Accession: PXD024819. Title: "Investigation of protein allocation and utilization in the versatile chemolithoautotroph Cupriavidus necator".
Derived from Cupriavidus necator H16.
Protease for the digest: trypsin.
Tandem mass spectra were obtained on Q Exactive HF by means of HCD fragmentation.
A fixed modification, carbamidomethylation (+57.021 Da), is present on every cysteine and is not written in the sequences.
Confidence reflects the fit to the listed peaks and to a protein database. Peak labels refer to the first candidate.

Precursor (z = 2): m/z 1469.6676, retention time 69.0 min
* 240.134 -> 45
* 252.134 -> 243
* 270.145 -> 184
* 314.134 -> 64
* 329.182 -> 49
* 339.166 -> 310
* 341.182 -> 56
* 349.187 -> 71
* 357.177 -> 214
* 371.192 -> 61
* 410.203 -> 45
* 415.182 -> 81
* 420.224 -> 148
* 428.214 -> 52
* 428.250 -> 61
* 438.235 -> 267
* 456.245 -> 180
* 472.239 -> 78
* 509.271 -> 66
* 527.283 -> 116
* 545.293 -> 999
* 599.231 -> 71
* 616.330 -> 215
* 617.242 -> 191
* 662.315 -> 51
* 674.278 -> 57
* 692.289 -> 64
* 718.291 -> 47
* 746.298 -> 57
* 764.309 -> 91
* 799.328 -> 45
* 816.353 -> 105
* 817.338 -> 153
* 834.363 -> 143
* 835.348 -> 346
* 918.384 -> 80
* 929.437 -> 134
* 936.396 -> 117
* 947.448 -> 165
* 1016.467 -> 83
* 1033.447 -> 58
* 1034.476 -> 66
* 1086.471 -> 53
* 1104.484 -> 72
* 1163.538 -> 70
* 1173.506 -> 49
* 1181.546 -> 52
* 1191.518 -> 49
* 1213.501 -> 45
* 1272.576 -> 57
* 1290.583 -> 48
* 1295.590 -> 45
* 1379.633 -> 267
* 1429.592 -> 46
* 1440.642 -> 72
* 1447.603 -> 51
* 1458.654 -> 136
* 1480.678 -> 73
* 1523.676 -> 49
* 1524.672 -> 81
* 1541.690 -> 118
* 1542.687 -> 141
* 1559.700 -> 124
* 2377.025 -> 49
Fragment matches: [(545.293, "y6"), (616.330, "y7"), (1379.633, "y14"), (1480.678, "y15"), (371.192, "b4"), (472.239, "b5"), (662.315, "b6"), (834.363, "b8"), (947.448, "b9"), (1034.476, "b10"), (1181.546, "b11"), (1295.590, "b12"), (1458.654, "b13"), (1559.700, "b14"), (329.182, "y4-H2O"), (527.283, "y6-H2O"), (816.353, "b8-H2O"), (929.437, "b9-H2O"), (1016.467, "b10-H2O"), (1163.538, "b11-H2O"), (1440.642, "b13-H2O"), (1541.690, "b14-H2O"), (1542.687, "b14-NH3"), (2377.025, "b22-NH3"), (252.134, "internal APT-H2O"), (270.145, "internal APT"), (314.134, "internal PTD"), (341.182, "internal APTA"), (357.177, "internal PTAS"), (415.182, "internal TPTD"), (456.245, "internal PTASV"), (617.242, "internal PTDTSD")]
Leading candidate: AALDTW[+3.9949]GDISFNYTPTDTSDFAPTASVA (prob. 40%); other (prob. 60%)
Neutral mass: 2937.321 Da